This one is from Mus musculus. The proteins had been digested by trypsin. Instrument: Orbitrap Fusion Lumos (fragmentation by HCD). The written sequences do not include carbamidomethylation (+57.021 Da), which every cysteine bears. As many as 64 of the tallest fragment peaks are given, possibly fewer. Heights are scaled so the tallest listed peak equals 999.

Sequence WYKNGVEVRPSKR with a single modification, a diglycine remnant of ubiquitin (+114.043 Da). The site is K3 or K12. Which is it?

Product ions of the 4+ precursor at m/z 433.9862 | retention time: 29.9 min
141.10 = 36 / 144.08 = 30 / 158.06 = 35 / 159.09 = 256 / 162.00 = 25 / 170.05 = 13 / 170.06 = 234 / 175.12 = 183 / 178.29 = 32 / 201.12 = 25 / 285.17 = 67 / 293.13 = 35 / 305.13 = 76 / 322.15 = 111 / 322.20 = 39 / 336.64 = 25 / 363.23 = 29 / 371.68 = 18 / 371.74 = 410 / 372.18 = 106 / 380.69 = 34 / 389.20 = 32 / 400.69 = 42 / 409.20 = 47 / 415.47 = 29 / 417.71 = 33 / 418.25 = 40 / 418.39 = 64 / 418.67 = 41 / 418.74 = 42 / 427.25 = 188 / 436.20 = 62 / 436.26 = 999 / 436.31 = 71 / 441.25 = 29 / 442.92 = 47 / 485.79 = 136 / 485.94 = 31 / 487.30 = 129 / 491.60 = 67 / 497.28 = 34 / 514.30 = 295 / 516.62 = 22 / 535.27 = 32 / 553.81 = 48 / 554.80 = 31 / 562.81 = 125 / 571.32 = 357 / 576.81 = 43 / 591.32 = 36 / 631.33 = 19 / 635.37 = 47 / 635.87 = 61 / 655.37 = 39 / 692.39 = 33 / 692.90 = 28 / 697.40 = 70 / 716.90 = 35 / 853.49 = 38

Assigned site K3: WYK[GG]NGVEVRPSKR. What is seen for y6^2 at 371.74, y7^2 at 436.26 and y9^2 at 514.30 fits K3 and does not fit K12.

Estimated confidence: 0.99
Fragment assignments:
159.09,imm W
175.12,y1
322.15,a2
322.20,y5^2
363.23,y6-NH3^2
371.74,y6^2
427.25,y7-H2O^2
436.26,y7^2
485.79,y8^2
487.30,y4
514.30,y9^2
562.81,y10-NH3^2
571.32,y10^2
692.39,y11^2
853.49,y7-H2O